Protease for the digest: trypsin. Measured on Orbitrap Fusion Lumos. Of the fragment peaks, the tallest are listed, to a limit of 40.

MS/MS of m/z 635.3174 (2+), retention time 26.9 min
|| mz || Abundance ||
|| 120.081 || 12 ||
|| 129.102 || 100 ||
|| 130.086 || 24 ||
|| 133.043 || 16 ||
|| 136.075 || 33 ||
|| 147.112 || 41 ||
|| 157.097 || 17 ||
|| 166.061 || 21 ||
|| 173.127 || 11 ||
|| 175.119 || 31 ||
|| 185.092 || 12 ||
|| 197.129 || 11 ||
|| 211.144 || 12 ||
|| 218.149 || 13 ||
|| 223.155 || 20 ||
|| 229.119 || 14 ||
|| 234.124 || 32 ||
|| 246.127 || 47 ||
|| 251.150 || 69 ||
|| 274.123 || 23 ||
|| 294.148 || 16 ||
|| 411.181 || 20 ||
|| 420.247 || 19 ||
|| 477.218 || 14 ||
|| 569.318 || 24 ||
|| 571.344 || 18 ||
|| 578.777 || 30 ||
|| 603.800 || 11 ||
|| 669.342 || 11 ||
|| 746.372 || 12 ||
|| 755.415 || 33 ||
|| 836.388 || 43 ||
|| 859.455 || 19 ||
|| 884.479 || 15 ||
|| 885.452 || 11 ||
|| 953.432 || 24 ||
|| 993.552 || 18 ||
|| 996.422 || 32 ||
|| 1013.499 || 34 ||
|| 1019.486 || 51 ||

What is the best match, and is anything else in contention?
LHC(+57.02)LYYTTAK, very high, 99%

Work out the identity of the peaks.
{"129.102": "y1-H2O", "130.086": "y1-NH3", "133.043": "imm(C(cam))", "136.075": "imm(Y)", "147.112": "y1", "218.149": "y2", "223.155": "a2", "251.150": "b2", "411.181": "b3", "420.247": "y4", "578.777": "y9++", "746.372": "y6", "859.455": "y7", "1019.486": "y8"}

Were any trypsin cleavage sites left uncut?
Missed sites: 0.